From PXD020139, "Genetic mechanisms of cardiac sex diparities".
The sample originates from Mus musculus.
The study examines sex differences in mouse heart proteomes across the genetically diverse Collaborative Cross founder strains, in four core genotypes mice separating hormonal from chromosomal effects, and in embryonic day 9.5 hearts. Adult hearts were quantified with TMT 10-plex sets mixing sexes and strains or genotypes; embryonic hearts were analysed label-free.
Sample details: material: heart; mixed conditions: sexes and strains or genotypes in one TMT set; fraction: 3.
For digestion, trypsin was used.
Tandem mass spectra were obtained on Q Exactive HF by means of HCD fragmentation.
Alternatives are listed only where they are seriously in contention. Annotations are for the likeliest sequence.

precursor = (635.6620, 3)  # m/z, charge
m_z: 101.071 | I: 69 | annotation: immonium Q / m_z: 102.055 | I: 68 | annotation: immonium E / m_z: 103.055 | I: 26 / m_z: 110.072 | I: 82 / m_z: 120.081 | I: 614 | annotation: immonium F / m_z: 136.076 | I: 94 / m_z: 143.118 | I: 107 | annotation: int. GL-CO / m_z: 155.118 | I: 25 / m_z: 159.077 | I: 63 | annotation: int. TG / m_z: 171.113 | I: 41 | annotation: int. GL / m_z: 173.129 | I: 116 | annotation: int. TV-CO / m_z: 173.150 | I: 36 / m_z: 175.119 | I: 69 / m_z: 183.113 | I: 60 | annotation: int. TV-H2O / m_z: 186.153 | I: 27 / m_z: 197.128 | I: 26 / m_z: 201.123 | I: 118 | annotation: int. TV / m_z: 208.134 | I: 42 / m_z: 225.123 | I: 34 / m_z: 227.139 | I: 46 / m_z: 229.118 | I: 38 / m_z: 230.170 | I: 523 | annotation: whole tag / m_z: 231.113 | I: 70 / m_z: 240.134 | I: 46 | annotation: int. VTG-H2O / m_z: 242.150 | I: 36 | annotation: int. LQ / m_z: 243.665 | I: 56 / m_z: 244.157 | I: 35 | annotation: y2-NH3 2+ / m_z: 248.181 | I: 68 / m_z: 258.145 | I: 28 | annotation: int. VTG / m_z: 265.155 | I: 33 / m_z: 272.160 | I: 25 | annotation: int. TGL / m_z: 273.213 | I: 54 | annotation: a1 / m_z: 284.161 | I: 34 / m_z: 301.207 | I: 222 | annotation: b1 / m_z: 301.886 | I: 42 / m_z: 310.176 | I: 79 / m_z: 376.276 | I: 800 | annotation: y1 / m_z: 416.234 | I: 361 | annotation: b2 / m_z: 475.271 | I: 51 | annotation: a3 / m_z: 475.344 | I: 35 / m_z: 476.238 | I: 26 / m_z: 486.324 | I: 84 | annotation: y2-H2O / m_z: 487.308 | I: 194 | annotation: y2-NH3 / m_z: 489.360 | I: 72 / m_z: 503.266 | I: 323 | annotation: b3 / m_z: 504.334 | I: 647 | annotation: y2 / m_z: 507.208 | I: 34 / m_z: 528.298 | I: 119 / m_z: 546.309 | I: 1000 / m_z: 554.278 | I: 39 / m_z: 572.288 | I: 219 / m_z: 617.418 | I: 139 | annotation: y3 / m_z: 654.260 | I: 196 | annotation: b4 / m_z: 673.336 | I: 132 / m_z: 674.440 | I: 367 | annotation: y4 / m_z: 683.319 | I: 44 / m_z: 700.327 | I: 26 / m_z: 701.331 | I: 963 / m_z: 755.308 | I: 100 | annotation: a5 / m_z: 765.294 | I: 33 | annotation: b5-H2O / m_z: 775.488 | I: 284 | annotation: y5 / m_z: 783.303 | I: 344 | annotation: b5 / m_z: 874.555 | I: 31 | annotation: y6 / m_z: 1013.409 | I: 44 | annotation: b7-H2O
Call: (tmt)-ADSC(triox)EFTVTGLQK(tmt)
Estimated probability: 0.90
Calculated monoisotopic mass: 1903.9603 Da
Intensity explained: 63%
Backbone bonds with an ion: 11 of 12
Protein's organism: Mus musculus
Neutral mass: 1903.964 Da